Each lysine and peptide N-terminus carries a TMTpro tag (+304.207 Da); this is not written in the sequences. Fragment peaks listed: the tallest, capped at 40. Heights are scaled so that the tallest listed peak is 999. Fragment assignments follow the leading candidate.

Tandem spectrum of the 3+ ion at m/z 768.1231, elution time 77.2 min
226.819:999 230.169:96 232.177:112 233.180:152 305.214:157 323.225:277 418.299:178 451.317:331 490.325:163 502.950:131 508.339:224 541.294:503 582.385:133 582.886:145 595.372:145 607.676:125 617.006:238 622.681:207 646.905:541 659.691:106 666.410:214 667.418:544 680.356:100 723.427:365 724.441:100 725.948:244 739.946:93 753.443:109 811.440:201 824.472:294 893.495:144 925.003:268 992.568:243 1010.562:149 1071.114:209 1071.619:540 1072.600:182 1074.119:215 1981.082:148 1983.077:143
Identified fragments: [(451.317, "y1"), (508.339, "y2"), (666.410, "y4"), (723.427, "y5"), (824.472, "y6"), (1010.562, "y7"), (418.299, "b1"), (490.325, "b3²⁺"), (582.385, "b5²⁺"), (646.905, "b6²⁺"), (739.946, "b7²⁺"), (305.214, "tag ion"), (582.886, "b5²⁺ iso1")]
Plausible peptides:
1. LKELAEWTGGTGK: very strong, 99%
Mods: only the fixed ones; Theoretical neutral mass: 2301.3514 Da; Explained intensity: 32%; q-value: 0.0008

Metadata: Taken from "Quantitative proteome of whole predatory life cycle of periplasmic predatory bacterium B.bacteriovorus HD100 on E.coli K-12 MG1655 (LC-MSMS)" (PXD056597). The sample was obtained from Bdellovibrio bacteriovorus HD100. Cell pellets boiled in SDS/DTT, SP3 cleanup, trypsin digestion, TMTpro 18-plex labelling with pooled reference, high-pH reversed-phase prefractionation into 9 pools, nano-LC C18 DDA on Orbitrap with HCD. Conditions of this sample: strain: HD100 and K-12 MG1655; material: cell pellet; genotype: wild type; medium: Ca/HEPES buffer. The proteins underwent trypsin digestion. The mass spectrometer used for acquisition was Orbitrap Fusion Lumos.